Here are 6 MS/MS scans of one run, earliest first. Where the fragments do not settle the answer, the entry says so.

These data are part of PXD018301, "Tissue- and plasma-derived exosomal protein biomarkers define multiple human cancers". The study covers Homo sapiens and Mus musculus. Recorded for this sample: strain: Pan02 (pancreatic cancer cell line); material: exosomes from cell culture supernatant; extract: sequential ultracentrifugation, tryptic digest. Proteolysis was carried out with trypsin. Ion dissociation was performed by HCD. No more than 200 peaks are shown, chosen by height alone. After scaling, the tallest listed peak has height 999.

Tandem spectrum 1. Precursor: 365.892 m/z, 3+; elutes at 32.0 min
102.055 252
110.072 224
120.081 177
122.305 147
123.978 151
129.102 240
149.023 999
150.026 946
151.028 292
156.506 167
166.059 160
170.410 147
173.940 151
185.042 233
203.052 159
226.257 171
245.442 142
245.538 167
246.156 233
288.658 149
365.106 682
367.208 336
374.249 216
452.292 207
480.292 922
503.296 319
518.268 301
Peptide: KFLNLRFR at M+2 (outside chance, 30%)
Neutral mass: 1094.654 Da (M+2 peak)
Explained peaks: 120.081 imm(F); 503.296 b4

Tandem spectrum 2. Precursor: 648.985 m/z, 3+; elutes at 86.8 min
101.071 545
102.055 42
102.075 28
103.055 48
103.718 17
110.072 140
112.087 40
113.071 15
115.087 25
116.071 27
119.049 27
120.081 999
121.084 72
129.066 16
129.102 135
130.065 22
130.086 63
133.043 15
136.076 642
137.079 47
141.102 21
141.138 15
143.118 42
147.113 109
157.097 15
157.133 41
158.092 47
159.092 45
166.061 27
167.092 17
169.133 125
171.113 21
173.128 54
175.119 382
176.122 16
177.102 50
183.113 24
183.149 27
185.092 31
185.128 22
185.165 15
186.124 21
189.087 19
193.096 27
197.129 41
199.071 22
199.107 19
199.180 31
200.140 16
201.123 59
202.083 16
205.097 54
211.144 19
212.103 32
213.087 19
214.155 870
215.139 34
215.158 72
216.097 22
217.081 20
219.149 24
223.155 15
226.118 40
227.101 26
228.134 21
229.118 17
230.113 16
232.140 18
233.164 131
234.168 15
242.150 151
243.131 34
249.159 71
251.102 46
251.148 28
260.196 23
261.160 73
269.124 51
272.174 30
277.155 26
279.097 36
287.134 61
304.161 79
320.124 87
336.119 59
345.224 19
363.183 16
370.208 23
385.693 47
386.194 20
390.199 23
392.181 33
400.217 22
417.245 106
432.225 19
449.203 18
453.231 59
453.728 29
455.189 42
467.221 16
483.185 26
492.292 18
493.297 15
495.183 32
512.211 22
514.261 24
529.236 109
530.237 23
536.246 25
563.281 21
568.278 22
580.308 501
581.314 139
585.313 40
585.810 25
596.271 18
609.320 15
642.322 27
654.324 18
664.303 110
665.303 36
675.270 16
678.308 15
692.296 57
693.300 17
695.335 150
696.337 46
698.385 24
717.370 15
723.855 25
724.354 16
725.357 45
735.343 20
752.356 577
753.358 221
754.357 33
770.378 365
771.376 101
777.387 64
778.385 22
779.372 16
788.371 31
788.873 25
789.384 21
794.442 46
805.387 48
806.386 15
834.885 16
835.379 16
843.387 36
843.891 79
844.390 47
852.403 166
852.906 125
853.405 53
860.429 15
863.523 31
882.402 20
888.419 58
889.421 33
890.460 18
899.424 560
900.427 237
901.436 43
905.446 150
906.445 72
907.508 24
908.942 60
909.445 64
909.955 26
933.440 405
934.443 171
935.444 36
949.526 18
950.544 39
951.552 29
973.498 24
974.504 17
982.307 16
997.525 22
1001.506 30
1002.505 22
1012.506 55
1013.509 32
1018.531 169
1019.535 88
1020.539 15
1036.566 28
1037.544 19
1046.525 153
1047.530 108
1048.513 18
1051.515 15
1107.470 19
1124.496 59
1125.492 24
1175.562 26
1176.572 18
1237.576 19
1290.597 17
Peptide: no peptide assigned
Neutral mass: 1943.933 Da

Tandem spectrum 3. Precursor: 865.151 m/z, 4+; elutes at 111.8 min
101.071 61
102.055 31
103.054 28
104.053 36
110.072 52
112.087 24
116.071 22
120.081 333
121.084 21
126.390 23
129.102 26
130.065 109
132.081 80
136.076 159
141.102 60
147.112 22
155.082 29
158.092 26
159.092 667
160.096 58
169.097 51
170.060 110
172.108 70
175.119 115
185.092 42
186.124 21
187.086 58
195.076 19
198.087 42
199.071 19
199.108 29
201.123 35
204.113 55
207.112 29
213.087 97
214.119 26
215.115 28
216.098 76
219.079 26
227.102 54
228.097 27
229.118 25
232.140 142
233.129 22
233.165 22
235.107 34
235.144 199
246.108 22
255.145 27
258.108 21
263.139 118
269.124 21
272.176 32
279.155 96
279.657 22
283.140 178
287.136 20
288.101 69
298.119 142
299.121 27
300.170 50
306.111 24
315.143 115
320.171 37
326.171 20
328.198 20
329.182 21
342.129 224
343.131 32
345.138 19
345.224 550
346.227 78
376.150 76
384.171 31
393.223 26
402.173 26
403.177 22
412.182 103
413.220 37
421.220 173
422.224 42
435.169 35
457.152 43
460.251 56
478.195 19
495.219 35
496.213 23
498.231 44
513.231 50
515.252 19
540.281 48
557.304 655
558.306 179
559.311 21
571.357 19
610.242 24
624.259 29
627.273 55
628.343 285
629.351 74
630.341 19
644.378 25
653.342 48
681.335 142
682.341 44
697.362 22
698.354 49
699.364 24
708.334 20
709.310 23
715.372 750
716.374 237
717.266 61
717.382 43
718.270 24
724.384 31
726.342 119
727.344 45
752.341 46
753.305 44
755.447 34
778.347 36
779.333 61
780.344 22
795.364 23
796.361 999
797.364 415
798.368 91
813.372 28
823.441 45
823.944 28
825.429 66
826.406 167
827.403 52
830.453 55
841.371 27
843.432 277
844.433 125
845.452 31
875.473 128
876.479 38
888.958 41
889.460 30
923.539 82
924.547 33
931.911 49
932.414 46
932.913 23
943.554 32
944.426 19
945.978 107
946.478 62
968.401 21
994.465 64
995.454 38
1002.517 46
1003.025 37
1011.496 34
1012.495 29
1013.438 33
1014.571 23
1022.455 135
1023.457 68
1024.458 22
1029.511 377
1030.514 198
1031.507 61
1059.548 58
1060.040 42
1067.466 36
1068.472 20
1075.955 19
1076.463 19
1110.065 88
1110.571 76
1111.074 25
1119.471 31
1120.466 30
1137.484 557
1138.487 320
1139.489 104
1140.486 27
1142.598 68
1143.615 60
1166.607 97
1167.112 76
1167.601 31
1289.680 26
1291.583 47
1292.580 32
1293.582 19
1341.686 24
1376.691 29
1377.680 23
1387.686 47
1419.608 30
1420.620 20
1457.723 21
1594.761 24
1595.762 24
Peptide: RYTPYDPEDPGQETNVSMSFIWQSAPDIGR at M+1 (secure, 98%)
Mods: none | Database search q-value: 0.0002 | Neutral mass: 3456.575 Da (M+1 peak)
Explained peaks: 101.071 imm(Q); 102.055 imm(E); 104.053 imm(M); 112.087 imm(R-NH3); 120.081 imm(F); 121.084 imm(F) isotope; 136.076 imm(Y); 141.102 int AP-CO; 155.082 int PG; 158.092 y1-NH3; 159.092 imm(W); 160.096 imm(W) isotope; 169.097 int AP; 175.119 y1; 185.092 int DP-CO; 186.124 int NV-CO; 198.087 int TN-H2O; 199.108 int TP; 201.123 int DI-CO; 207.112 int SF-CO; 213.087 int DP; 214.119 int NV; 215.115 y2-NH3; 216.098 int TN; 219.079 int SM; 227.102 int PE; 229.118 int DI; 232.140 y2; 235.107 int SF; 258.108 int QE; 269.124 int QSA-H2O; 272.176 int IW-CO; 279.155 y5++; 279.657 y5++ isotope; 283.140 int PGQ; 287.136 int QSA; 288.101 int SMS-H2O; 300.170 int IW; 306.111 int SMS; 315.143 int WQ; 320.171 b2; 326.171 int PDI; 328.198 y3-NH3; 342.129 int DPE; 343.131 int DPE isotope; 345.138 int ETN; 345.224 y3; 346.227 y3 isotope; 376.150 int PYD; 393.223 a3; 412.182 int PGQE; 421.220 b3; 422.224 b3 isotope; 460.251 y4; 513.231 int PGQET; 540.281 y5-NH3; 557.304 y5; 558.306 y5 isotope; 559.311 y5 2nd isotope; 624.259 int PEDPGQ; 627.273 int PGQETN; 628.343 y6; 629.351 y6 isotope; 653.342 a5; 681.335 b5; 682.341 b5 isotope; 697.362 y7-H2O; 715.372 y7; 716.374 y7 isotope; 717.382 y7 2nd isotope; 778.347 b6-H2O; 779.333 b6-NH3; 796.361 b6; 797.364 b6 isotope; 798.368 b6 2nd isotope; 826.406 y8-NH3; 827.403 y8-NH3 isotope; 843.432 y8; 844.433 y8 isotope; 931.911 b16++; 932.414 b16++ isotope; 932.913 b16++ 2nd isotope; 994.465 a8; 1011.496 y9-H2O; 1012.495 y9-H2O isotope; 1022.455 b8; 1023.457 b8 isotope; 1024.458 b8 2nd isotope; 1029.511 y9; 1030.514 y9 isotope; 1075.955 b19-NH3++; 1076.463 b19-NH3++ isotope; 1119.471 b9-H2O; 1120.466 b9-H2O isotope; 1137.484 b9; 1138.487 b9 isotope; 1139.489 b9 2nd isotope; 1140.486 b9 3rd isotope; 1142.598 y10; 1376.691 y12; 1419.608 b12; 1420.620 b12 isotope; 1594.761 y14; 1595.762 y14 isotope

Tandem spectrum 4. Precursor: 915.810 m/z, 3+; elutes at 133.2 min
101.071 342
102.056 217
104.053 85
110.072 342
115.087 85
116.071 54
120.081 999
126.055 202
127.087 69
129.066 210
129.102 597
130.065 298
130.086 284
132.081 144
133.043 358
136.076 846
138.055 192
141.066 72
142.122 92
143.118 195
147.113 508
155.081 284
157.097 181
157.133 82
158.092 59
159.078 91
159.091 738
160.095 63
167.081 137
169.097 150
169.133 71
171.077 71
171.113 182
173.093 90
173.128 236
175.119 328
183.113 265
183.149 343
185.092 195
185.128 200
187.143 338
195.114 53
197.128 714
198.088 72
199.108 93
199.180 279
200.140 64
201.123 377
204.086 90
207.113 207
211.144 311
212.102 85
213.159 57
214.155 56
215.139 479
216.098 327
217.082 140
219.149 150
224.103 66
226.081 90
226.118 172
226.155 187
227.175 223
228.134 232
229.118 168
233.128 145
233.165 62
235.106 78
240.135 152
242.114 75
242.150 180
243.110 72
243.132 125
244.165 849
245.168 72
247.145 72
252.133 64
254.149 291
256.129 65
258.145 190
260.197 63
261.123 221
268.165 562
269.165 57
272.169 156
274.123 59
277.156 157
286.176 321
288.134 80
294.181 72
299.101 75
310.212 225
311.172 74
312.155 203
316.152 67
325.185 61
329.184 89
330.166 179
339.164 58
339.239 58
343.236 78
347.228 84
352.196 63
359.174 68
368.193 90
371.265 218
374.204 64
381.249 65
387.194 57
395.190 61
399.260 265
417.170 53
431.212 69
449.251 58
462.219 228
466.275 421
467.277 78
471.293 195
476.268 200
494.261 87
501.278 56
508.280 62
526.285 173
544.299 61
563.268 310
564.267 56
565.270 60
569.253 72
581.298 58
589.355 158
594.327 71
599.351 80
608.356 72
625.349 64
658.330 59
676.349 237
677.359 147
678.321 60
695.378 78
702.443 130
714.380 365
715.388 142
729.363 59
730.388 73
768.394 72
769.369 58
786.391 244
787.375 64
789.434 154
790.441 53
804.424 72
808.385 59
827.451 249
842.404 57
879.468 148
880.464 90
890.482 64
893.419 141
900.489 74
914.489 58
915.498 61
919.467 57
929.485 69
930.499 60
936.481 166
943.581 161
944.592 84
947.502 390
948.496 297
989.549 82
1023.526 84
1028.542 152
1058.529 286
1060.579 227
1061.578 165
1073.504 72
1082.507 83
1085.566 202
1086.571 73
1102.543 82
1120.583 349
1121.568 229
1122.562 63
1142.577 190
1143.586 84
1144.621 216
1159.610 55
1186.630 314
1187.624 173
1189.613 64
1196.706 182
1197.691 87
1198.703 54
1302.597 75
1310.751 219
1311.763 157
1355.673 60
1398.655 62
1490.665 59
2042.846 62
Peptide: SLRELDLSNNC[+57.0215]MGGPGVLQLLESLK at M+2 (secure, 98%)
Mods: carbamidomethylation on C11 | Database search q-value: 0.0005 | Protein: Ribonuclease inhibitor (Rnh1, Q91VI7) | Organism: Mus musculus | Neutral mass: 2744.408 Da (M+2 peak)
Explained peaks: 101.071 imm(Q); 102.056 imm(E); 104.053 imm(M); 129.102 y1-H2O; 130.086 y1-NH3; 133.043 imm(C(cam)); 147.113 y1; 173.128 a2; 183.113 b2-H2O; 201.123 b2; 260.197 y2; 286.176 y5-H2O++; 347.228 y3; 476.268 y4; 589.355 y5; 599.351 b5; 702.443 y6; 714.380 b6; 715.388 b6 isotope; 827.451 b7; 943.581 y8; 944.592 y8 isotope; 1028.542 b9; 1120.583 y21-H2O++; 1142.577 b10; 1143.586 b10 isotope; 1196.706 y11; 1302.597 b11; 1310.751 y13; 1311.763 y13 isotope; 1490.665 b13

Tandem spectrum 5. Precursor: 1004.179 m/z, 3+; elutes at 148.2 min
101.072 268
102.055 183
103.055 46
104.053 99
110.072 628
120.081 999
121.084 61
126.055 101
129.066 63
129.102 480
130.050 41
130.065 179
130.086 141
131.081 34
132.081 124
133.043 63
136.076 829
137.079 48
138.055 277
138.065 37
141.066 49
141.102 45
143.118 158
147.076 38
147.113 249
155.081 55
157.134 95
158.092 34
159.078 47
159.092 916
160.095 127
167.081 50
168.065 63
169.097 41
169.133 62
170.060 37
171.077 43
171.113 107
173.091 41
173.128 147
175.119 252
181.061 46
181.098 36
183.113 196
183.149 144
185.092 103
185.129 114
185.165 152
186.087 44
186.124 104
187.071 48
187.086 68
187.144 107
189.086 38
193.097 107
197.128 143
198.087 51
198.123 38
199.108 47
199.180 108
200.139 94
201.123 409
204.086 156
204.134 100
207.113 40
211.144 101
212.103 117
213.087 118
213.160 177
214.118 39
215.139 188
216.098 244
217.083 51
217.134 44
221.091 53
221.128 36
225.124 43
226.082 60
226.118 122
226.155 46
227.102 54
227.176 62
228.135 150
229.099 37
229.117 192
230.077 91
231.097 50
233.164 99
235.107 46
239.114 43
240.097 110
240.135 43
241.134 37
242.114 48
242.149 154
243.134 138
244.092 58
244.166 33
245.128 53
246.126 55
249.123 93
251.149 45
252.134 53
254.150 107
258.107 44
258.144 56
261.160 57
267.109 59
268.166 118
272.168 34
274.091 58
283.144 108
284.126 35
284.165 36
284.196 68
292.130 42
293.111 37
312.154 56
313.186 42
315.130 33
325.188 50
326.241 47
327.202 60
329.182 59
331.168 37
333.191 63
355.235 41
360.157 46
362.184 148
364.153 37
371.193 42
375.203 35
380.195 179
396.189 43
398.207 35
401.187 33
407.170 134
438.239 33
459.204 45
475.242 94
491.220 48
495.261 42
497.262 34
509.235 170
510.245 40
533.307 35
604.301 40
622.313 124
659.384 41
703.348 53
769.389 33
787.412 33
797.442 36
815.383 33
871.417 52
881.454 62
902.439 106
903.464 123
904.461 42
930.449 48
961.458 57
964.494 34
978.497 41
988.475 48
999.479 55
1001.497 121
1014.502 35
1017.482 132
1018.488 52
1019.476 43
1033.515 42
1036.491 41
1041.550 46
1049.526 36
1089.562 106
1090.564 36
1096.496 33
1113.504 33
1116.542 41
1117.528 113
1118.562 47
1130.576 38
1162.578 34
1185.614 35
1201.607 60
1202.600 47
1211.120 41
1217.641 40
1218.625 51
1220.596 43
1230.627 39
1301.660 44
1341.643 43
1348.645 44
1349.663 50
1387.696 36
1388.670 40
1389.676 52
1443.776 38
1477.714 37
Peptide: ELHEIFTFLATEVEMQ[+0.9840]GEMINRIEK at M+2 (outside chance, 30%); else ELHEIFTFLATEVEMQGEMINRIEK at M+3 (outside chance, 30%); else ELHEIFTFLATEVEMQGEMIN[+0.9840]RIEK at M+2 (outside chance, 5%)
Deamidation and a 13C precursor both add about 1 Da.
Neutral mass: 3009.515 Da (M+2 peak)
Explained peaks (first sequence): 102.055 a1; 104.053 imm(M); 110.072 imm(H); 120.081 imm(F); 121.084 imm(F) isotope; 129.102 y1-H2O; 130.086 y1-NH3; 147.113 y1; 215.139 a2; 225.124 b2-H2O; 243.134 b2; 258.144 y2-H2O; 360.157 int VEM; 362.184 b3-H2O; 380.195 b3; 396.189 int FTF; 491.220 b4-H2O; 509.235 b4; 604.301 b5-H2O; 622.313 b5; 659.384 y5; 769.389 b6; 999.479 b8-H2O; 1089.562 y9; 1090.564 y9 isotope; 1130.576 b9; 1201.607 b10; 1202.600 b10 isotope; 1218.625 y10; 1349.663 y11

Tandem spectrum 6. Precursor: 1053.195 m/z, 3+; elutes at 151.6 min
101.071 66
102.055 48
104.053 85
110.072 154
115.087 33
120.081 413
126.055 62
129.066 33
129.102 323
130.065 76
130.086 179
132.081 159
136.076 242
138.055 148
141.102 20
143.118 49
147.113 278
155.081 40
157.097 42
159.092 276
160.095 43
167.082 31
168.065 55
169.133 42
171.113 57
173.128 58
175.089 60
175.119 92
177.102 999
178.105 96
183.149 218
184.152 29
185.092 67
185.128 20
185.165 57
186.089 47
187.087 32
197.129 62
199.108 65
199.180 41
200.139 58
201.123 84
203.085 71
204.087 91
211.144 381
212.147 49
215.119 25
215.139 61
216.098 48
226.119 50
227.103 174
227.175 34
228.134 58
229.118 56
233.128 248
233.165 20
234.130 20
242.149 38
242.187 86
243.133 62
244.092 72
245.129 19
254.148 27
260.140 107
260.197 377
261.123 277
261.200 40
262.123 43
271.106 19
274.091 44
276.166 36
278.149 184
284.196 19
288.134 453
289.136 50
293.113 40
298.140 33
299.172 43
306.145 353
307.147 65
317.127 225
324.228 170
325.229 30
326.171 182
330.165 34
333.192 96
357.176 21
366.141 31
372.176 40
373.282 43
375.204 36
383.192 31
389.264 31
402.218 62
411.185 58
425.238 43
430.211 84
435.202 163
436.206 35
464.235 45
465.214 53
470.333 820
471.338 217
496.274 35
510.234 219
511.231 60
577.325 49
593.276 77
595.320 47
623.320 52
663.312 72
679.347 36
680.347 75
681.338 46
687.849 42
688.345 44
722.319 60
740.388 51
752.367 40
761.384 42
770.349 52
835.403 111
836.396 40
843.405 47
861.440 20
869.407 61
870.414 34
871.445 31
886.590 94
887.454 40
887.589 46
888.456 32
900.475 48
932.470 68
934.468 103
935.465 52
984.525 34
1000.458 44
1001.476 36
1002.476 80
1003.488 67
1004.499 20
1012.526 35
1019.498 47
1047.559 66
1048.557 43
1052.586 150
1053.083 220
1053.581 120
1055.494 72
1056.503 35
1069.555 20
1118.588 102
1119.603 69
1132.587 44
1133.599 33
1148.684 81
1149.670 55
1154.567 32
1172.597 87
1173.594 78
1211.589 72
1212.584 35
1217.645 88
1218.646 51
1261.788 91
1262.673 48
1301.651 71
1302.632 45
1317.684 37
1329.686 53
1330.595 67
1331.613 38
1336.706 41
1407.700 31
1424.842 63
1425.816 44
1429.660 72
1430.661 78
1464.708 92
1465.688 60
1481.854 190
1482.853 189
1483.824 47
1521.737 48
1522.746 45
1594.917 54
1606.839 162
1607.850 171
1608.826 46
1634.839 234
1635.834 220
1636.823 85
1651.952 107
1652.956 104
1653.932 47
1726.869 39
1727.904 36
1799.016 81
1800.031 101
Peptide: MANLMGIEFHGEVPSPEVVALVLEEMWK at M+2 (secure, 99%)
Mods: none | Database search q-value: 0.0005 | Protein: Tubulin--tyrosine ligase-like protein 12 (Ttll12, Q3UDE2) | Organism: Mus musculus | Neutral mass: 3156.563 Da (M+2 peak)
Explained peaks: 102.055 imm(E); 104.053 imm(M); 110.072 imm(H); 120.081 imm(F); 129.102 y1-H2O; 130.086 y1-NH3; 147.113 y1; 159.092 imm(W); 160.095 imm(W) isotope; 175.089 a2; 203.085 b2; 284.196 int VAL; 288.134 y4-H2O++; 299.172 int ANL; 317.127 b3; 326.171 int EVP; 333.192 y2; 372.176 int LEE; 383.192 int GEVP; 402.218 a4; 411.185 int PSPE; 425.238 int PEVV; 430.211 b4; 464.235 y3; 496.274 int PEVVA; 593.276 y4; 722.319 y5; 835.403 y6; 934.468 y7; 935.465 y7 isotope; 1019.498 b19++; 1047.559 y8; 1048.557 y8 isotope; 1118.588 y9; 1217.645 y10; 1218.646 y10 isotope; 1330.595 b12; 1429.660 b13; 1430.661 b13 isotope